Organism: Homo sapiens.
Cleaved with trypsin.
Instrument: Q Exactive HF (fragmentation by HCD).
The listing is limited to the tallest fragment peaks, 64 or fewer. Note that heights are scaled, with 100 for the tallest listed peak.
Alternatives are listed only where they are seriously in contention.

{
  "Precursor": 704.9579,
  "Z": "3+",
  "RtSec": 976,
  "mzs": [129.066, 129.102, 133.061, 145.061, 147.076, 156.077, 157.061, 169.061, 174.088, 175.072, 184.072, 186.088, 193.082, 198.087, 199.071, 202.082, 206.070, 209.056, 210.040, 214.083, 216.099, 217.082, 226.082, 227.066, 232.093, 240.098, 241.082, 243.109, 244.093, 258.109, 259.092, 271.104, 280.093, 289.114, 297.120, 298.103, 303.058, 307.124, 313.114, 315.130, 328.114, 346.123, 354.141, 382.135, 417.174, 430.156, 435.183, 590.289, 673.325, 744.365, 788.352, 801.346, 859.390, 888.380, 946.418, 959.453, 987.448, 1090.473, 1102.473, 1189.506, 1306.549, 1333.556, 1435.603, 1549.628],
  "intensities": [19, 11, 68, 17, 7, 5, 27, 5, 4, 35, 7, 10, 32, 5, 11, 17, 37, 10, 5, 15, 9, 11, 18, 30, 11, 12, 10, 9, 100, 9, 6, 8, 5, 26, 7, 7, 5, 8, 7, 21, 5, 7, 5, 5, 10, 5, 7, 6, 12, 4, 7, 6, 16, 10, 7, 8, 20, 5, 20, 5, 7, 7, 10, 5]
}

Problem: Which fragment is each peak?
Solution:
- 193.082: y2 +SS
- 307.124: y4 +GG
- 435.183: y5 +Q
- 244.093: b2 +DQ
- 315.130: b3 +A
- 430.156: b4 +D
- 801.346: b8
- 888.380: b9 +S
- 987.448: b10 +V
- 1102.473: b11 +D
- 1189.506: b12 +S
- 1333.556: b14 +GS
- 1549.628: b16 +SE
- 175.072: y2-H2O
- 232.093: y3-H2O
- 289.114: y4-H2O
- 417.174: y5-H2O
- 226.082: b2-H2O
- 227.066: b2-NH3
- 297.120: b3-H2O
- 298.103: b3-NH3
- 216.099: a2
- 959.453: a10
- 145.061: int. GS
- 184.072: int. GGS-H2O
- 186.088: int. QG
- 199.071: int. SE-H2O
- 202.082: int. GGS
- 217.082: int. SE
- 240.098: int. EQ-H2O
- 241.082: int. EE-H2O
- 243.109: int. QGG
- 258.109: int. EQ
- 259.092: int. EE
- 328.114: int. SEE-H2O
- 346.123: int. SEE

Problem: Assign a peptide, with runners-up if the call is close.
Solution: DQADGSRASVDSGSSEEQGGSS (0.99)

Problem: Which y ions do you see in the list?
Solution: y2, y4 and y5.

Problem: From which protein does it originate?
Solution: Polymeric immunoglobulin receptor (PIGR, P01833), residues 616 to 637.